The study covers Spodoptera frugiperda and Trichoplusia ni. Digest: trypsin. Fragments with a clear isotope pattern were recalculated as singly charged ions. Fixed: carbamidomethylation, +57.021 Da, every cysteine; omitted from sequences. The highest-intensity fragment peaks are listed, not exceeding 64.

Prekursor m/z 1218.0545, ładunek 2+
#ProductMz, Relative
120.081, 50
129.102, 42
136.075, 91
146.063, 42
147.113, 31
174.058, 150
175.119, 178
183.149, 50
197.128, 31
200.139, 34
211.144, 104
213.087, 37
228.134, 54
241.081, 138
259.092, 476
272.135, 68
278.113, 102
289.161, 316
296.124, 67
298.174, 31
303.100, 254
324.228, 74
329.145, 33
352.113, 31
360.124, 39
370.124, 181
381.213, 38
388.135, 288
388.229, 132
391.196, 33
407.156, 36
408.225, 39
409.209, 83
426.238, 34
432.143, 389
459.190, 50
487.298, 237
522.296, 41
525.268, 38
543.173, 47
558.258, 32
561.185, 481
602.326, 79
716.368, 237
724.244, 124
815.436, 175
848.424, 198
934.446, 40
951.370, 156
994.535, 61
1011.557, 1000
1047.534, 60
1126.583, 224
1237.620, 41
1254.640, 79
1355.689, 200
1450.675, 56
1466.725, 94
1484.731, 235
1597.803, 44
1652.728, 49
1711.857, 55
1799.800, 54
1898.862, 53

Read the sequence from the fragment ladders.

The uncharged mass of the precursor at m/z 1218.0545 (2+) is 2434.094 Da.

Take water plus a proton (19.018) as the start and read the y series from the C-terminus:
y1 175.119: +156.101 = R
y2 289.161: +114.042 = N
y3 388.229: +99.068 = V
y4 487.298: +99.069 = V
y5 602.326: +115.028 = D
y6 716.368: +114.042 = N
y7 815.436: +99.068 = V
y9 1011.557: +196.121 = possibly P + V (order not shown)
y10 1126.583: +115.026 = D
y11 1254.640: +128.057 = Q
y12 1355.689: +101.049 = T
y13 1484.731: +129.042 = E
y14 1597.803: +113.072 = L/I
y15 1711.857: +114.054 = N
Interval from the last y ion to the full peptide (MH+): 723.24 = a stretch that the mass alone does not identify

b series (read from the N-terminus; start 1.007, a proton):
b1 174.058: +173.051 = M with the terminal +42.01
b2 303.100: +129.042 = E
b3 432.143: +129.043 = E
b4 561.185: +129.042 = E
b5 724.244: +163.059 = Y
b7 951.370: +227.126 = possibly A + R, or L/I + N, or Q + V (order not shown)

Putting the steps together: [Acetyl]-MEEEYNLETQD<gap 196.121>VNDVVNR. This is not a full sequence. L is written for L/I.

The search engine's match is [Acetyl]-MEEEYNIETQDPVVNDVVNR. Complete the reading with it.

The gap of 196.121 is PV, calculated 196.121.
Whole peptide: calculated 2434.096 Da, measured 2434.094.

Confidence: 0.99
Peaks accounted for: 136.075 -> immonium Y | 146.063 -> a(1) | 174.058 -> b(1) | 175.119 -> y(1) | 197.128 -> internal PV | 200.139 -> internal NI-CO | 213.087 -> internal DP | 228.134 -> internal NI | 241.081 -> internal EE-H2O | 259.092 -> internal EE | 272.135 -> y(2)-NH3 | 278.113 -> internal YN | 289.161 -> y(2) | 303.100 -> b(2) | 329.145 -> internal VND | 370.124 -> internal EEE-H2O | 388.135 -> internal EEE | 388.229 -> y(3) | 391.196 -> internal YNI | 407.156 -> internal EYN | 432.143 -> b(3) | 487.298 -> y(4) | 525.268 -> internal PVVND | 543.173 -> b(4)-H2O | 561.185 -> b(4) | 602.326 -> y(5) | 716.368 -> y(6) | 724.244 -> b(5) | 815.436 -> y(7) | 951.370 -> b(7) | 994.535 -> y(9)-NH3 | 1011.557 -> y(9) | 1126.583 -> y(10) | 1237.620 -> y(11)-NH3 | 1254.640 -> y(11) | 1355.689 -> y(12) | 1466.725 -> y(13)-H2O | 1484.731 -> y(13) | 1597.803 -> y(14) | 1711.857 -> y(15)